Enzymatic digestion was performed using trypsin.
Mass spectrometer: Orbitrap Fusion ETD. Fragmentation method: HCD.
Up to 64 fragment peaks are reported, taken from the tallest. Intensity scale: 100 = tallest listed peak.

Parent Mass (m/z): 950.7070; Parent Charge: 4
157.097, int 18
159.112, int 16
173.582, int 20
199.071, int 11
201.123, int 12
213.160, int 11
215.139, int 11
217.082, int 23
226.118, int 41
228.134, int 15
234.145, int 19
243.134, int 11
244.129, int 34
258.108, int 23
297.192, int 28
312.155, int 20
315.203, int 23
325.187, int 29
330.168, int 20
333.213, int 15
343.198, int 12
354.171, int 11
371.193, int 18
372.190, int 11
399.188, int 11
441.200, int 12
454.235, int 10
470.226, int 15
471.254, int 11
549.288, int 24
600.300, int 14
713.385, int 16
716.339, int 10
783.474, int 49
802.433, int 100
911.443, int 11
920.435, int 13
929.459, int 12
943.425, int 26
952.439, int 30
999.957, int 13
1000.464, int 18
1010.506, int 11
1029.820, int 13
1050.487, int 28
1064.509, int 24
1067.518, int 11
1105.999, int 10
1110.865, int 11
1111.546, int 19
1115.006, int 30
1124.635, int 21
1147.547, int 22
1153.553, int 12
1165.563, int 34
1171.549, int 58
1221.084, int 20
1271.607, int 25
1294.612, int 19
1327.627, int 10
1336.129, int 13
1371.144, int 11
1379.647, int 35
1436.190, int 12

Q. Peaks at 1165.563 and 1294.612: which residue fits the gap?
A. The peaks are 129.049 apart, matching glutamate (E) with residue mass 129.043.

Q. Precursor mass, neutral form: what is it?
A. The value is 3798.799 Da, the product of (m/z − 1.00728) and 4.

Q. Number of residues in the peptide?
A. 35 amino acid residues.

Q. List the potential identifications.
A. VGSVQELSELSETVLETLHDAMHETLC[Methylthio]PGVTDVSK
ID confidence: near certain
Runners-up: none in contention

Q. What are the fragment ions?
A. 234.145 y2 +SK, 333.213 y3 +V, 549.288 y5 +TD, 802.433 y8 +PGV, 1064.509 y10 +LC[Methylthio], 1165.563 y11 +T, 1294.612 y12 +E, 716.339 y13²⁺ +H, 943.425 y17²⁺, 999.957 y18²⁺ +L, 1050.487 y19²⁺ +T, 1115.006 y20²⁺ +E, 1171.549 y21²⁺ +L, 1221.084 y22²⁺ +V, 1271.607 y23²⁺ +T, 1336.129 y24²⁺ +E, 1379.647 y25²⁺ +S, 1436.190 y26²⁺ +L, 1029.820 y28³⁺ +SE, 1067.518 y29³⁺ +L, 157.097 b2 +VG, 244.129 b3 +S, 343.198 b4 +V, 471.254 b5 +Q, 600.300 b6 +E, 713.385 b7 +L, 929.459 b9 +SE, 315.203 y3-H2O, 1147.547 y11-H2O, 1105.999 y20-H2O²⁺, 1327.627 y24-NH3²⁺, 1371.144 y25-NH3²⁺, 226.118 b3-H2O, 325.187 b4-H2O, 454.235 b5-NH3, 911.443 b9-H2O, 199.071 int(SE-H2O), 201.123 int(LS), 213.160 int(VL), 215.139 int(TL), 217.082 int(SE), 228.134 int(VQ), 243.134 int(EL), 258.108 int(QE), 312.155 int(ELS-H2O), 330.168 int(ELS), 371.193 int(QEL), 372.190 int(GSVQ), 470.226 int(PGVTD), 1000.464 y18²⁺+i